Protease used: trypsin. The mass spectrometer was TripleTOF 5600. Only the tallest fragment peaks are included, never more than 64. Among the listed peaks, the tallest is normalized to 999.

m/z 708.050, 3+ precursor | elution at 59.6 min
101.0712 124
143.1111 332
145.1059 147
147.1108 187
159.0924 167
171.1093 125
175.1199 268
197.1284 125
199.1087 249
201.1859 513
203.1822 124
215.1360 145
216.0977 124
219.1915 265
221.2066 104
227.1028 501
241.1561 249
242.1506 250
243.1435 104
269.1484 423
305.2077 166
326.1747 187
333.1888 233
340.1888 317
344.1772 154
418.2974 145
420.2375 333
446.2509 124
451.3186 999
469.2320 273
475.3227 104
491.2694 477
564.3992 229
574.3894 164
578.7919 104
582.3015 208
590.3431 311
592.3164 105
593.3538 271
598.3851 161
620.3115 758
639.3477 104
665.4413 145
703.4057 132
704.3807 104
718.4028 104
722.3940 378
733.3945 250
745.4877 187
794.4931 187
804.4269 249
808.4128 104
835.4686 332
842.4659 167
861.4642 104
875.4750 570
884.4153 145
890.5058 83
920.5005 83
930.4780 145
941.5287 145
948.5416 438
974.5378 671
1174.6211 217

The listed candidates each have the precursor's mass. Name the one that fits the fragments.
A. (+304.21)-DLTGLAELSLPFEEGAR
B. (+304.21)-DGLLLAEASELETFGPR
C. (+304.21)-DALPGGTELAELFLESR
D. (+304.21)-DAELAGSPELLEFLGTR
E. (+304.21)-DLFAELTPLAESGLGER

D, (+304.21)-DAELAGSPELLEFLGTR. Matched ions (b and y): 2 for A, 3 for B, 4 for C, 11 for D and 2 for E.

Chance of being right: 99%
Ions assigned: 620.31: b3, 491.27: b2, 948.54: y8, 722.39: y6, 420.24: b1, 835.47: y7, 175.12: y1, 733.39: b4, 242.15: internal LAG, 804.43: b5, 333.19: y3, 930.48: b7-H2O, 216.10: internal AGS, 592.32: a3, 704.38: y6-H2O, 861.46: b6